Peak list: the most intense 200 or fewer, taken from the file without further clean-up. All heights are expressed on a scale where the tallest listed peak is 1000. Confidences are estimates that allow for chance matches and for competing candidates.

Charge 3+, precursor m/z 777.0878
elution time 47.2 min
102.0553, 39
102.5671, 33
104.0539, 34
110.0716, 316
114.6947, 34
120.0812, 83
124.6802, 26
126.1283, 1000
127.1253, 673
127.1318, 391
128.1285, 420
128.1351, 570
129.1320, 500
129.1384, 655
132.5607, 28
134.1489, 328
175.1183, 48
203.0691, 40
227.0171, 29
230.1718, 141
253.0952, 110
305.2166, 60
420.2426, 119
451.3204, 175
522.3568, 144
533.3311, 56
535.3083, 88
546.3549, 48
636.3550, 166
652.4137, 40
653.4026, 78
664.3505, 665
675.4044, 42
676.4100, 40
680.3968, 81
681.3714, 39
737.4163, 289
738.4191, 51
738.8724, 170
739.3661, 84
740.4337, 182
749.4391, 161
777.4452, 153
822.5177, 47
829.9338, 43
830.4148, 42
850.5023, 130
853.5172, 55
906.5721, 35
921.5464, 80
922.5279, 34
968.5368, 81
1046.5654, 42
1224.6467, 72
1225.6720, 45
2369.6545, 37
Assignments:
  451.3204 y1
  522.3568 y2
  653.4026 y3
  740.4337 y4
  853.5172 y5
  968.5368 y6
  420.2426 b1
  533.3311 b2
  680.3968 b3
  737.4163 b4
  850.5023 b5
  921.5464 b6
  1224.6467 b9
  738.8724 b11++
  829.9338 b13-H2O++
  253.0952 int. HD
  102.0553 immonium E
  104.0539 immonium M
  110.0716 immonium H
  120.0812 immonium F
  305.2166 intact tag
  126.1283 tag reporter
  127.1253 tag reporter
  127.1318 tag reporter
  128.1285 tag reporter
  128.1351 tag reporter
  129.1320 tag reporter
  129.1384 tag reporter
  134.1489 tag reporter
  738.4191 b4 iso1
Best hit: (tmtpro)-DLFGLASSEHDLSMAK(tmtpro)
P(correct): 99%
Elemental formula: C90[13C]14H167N21[15N]4O32S; From protein: DCC-interacting protein 13-beta (Appl2, Q8K3G9); Taxon: Mus musculus; Observed mass: 2328.242 Da; Order not shown by the fragments: S7-E9

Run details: The sample was prepared from Mus musculus. The sample: material: medial prefrontal cortex. The peptides result from digestion with trypsin. The spectra were recorded on Orbitrap Fusion Lumos.